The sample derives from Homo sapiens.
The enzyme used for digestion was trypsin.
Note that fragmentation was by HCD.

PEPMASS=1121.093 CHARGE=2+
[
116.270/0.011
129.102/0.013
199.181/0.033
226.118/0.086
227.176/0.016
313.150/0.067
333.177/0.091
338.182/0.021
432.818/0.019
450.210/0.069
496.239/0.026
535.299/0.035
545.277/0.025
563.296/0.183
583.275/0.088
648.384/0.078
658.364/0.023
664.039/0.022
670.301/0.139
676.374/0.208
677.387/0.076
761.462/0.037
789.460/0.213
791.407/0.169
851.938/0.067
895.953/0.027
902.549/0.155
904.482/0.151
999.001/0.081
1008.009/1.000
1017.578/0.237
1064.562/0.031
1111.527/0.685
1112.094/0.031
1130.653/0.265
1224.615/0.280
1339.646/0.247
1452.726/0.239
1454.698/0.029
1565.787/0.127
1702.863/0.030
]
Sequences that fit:
1. ILPQSHLIDLPGSSLSSYGEK (secure)
Modified residues: none
Elemental formula: C100H161N25O33
Intensity explained: 90%
Bond coverage: 12 of 20
Matched peaks:
129.102	y1-H2O
199.181	a2
226.118	internal PQ
227.176	b2
313.150	internal PQS
333.177	y3
338.182	internal SHL
450.210	internal PQSH
496.239	y4
563.296	internal PQSHL
583.275	y5
648.384	a6
658.364	b6-H2O
670.301	y6
676.374	b6
677.387	b13-H2O(2+)
789.460	b7
851.938	y16(2+)
902.549	b8
999.001	y19-H2O(2+)
1008.009	y19(2+)
1017.578	b9
1064.562	y20(2+)
1111.527	y11
1112.094	p-H2O(2+)
1130.653	b10
1224.615	y12
1339.646	y13
1452.726	y14
1565.787	y15
1702.863	y16